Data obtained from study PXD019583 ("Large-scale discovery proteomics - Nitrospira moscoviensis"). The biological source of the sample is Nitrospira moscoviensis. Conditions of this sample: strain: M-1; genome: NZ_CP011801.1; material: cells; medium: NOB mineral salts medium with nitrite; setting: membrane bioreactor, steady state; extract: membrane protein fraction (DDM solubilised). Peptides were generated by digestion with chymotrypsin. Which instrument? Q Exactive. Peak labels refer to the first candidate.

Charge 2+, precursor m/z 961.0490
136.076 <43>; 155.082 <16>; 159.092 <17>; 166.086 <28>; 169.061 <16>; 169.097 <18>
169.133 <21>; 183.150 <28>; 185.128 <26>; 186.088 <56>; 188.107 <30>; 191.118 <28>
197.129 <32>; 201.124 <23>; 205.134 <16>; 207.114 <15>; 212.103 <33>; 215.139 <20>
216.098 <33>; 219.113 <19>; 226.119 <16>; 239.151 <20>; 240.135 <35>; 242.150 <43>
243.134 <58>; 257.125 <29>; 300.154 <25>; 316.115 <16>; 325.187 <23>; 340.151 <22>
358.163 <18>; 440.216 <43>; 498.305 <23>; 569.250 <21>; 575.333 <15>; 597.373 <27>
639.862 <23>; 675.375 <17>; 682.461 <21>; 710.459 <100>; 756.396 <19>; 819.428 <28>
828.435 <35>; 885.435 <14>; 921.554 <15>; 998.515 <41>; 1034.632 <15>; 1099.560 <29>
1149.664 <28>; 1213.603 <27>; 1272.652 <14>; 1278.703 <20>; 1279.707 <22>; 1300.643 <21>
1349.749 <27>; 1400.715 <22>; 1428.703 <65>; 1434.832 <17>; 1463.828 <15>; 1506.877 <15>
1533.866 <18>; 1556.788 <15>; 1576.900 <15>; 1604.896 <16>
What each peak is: 498.305 [b4+], 597.373 [b5+ +V], 710.459 [b6+ +L], 921.554 [b8+ +PN], 1034.632 [b9+ +L], 1149.664 [b10+ +D], 575.333 [b10++], 1278.703 [b11+ +E], 639.862 [b11++], 1349.749 [b12+ +A], 675.375 [b12++], 1533.866 [b14+ +LA], 1604.896 [b15+ +A], 242.150 [y2-H2O+], 243.134 [y2-NH3+], 300.154 [y3-NH3+], 239.151 [b2-NH3+], 682.461 [a6+], 1576.900 [a15+], 257.125 [int. AGQ], 316.115 [int. DEA], 325.187 [int. LPN], 340.151 [int. LDE-H2O], 358.163 [int. LDE], 440.216 [int. PNLD], 1279.707 [b11+ isotope]
Possible sequences:
- VRLEVLPNLDEALAAGQL	firm, 99%
Modifications: none
Formula: C85H145N23O27
Theoretical neutral mass: 1920.0680 Da
Bonds covered: 10 of 17
Organism: Nitrospira moscoviensis
Measured neutral mass: 1920.083 Da